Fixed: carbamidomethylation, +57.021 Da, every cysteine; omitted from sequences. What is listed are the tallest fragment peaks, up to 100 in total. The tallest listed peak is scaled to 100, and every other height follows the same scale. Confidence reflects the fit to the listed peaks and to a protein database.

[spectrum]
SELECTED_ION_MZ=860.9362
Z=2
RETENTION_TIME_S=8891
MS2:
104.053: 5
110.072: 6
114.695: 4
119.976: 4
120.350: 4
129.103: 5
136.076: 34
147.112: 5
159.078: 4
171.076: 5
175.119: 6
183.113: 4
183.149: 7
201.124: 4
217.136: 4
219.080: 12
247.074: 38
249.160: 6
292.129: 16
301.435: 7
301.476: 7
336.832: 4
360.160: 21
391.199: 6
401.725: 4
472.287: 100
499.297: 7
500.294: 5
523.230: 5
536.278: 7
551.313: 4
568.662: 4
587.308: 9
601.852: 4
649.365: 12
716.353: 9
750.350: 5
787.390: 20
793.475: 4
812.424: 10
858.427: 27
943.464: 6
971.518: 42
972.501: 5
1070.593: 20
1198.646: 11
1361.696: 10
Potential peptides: {"DMIYQVLAAEDPSLR": "very strong"}
Mods: none | Precursor error: +4.5 ppm | Backbone bonds with an ion: 11 of 14 | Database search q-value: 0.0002 | Precursor neutral mass: 1719.858 Da | Order taken from the database: D1-M2, P12-L14
Fragment matches: y1 (175.119), y4 (472.287), y5 (587.308), y6 (716.353), y7 (787.390), y8 (858.427), y9 (971.518), y10 (1070.593), y11 (1198.646), y12 (1361.696), b2 (247.074), b3 (360.160), b4 (523.230), b6 (750.350), a2 (219.080), internal SL-H2O (183.113), internal SL (201.124), internal YQ (292.129), internal YQV (391.199), M immonium (104.053), Y immonium (136.076)

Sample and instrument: The sample under study is from Sus scrofa domesticus. The digest was prepared with trypsin. Instrument: Q Exactive HF; fragmentation: HCD.